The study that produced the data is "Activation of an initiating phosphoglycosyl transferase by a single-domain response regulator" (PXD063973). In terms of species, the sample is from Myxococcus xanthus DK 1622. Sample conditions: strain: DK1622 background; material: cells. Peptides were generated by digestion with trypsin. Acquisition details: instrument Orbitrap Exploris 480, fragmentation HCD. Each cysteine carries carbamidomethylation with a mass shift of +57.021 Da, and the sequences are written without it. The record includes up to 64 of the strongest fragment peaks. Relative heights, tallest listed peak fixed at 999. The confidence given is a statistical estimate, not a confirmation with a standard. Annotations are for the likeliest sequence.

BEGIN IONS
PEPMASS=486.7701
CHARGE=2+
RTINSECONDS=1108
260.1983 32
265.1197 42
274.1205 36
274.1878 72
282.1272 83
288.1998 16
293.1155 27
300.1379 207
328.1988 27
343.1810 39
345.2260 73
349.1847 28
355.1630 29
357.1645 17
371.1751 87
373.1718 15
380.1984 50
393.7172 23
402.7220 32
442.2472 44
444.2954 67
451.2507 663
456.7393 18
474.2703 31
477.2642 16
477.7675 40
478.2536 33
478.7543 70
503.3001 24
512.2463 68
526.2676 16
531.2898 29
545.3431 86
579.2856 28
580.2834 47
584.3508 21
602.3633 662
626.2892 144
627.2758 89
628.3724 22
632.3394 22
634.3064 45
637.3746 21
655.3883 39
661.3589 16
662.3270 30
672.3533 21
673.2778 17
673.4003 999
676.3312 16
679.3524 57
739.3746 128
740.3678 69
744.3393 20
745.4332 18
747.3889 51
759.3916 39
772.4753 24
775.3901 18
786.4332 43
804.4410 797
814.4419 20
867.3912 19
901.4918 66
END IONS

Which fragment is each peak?
345.2260 y3, 444.2954 y4, 545.3431 y5, 602.3633 y6, 673.4003 y7, 804.4410 y8, 402.7220 y8 2+, 901.4918 y9, 451.2507 y9 2+, 300.1379 b3, 371.1751 b4, 328.1988 y3-NH3, 584.3508 y6-H2O, 655.3883 y7-H2O, 786.4332 y8-H2O, 393.7172 y8-H2O 2+, 442.2472 y9-H2O 2+, 282.1272 b3-H2O, 343.1810 a4, 477.7675 p-H2O 2+, 478.2536 p-NH3 2+

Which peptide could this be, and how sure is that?
  APMAGTVLGR (99%)
Probably co-isolated: SFINYSSR, 2+, precursor 487.24. Ions: 349.1847 y3, 512.2463 y4, 626.2892 y5, 739.3746 y6